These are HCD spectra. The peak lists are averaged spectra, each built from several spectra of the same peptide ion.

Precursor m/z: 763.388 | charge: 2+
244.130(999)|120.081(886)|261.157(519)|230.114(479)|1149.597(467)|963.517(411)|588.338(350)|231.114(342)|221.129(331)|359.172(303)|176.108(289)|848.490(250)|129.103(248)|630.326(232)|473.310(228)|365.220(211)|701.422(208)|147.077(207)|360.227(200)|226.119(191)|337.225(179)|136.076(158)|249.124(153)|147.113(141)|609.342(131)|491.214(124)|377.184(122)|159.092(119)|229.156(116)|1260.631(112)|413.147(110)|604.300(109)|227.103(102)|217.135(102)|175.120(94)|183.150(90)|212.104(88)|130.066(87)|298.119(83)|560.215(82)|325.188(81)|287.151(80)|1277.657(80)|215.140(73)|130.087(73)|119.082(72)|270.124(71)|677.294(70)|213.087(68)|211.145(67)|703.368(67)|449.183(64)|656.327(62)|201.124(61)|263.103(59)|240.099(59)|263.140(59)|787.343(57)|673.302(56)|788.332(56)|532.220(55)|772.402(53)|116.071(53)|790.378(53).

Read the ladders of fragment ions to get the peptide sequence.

Precursor m/z 763.388 at 2+ works out to 1524.761 Da neutral mass.

Take water plus a proton (19.018) as the start and read the y series from the C-terminus:
y1 147.113: +128.095 = K
y2 261.157: +114.044 = N
y3 360.227: +99.070 = V
y4 473.310: +113.083 = L/I
y5 588.338: +115.028 = D
y6 701.422: +113.084 = L/I
y7 848.490: +147.068 = F
y8 963.517: +115.027 = D
y9 1149.597: +186.080 = W
y10 1277.657: +128.060 = Q
End of the y ladder to MH+: 248.11 = a gap (could be F + T, in either order)

Series: b; read from: N-terminus; start: a proton (1.007):
b2 249.124: +248.117 = a gap (could be F + T, in either order)
b3 377.184: +128.060 = Q

Partial sequence: <248.117>QWDFLDLVNK. L stands for leucine or isoleucine, which have the same mass.

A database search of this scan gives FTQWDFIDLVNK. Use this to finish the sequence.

248.117: FT, 248.116 by calculation
Its calculated mass is 1524.761 Da, and the precursor gives 1524.761.

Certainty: 99%
Annotation:
120.081 imm. F
129.103 y1-H2O
130.087 y1-NH3
147.113 y1
159.092 imm. W
212.104 int. TQ-H2O
221.129 a2
230.114 int. TQ
231.114 b2-H2O
244.130 y2-NH3
249.124 b2
261.157 y2
263.103 int. DF
359.172 b3-H2O
360.227 y3
377.184 b3
449.183 int. WDF
473.310 y4
491.214 int. DFID
588.338 y5
630.326 y10-H2O²⁺
701.422 y6
848.490 y7
963.517 y8
1149.597 y9
1260.631 y10-NH3
1277.657 y10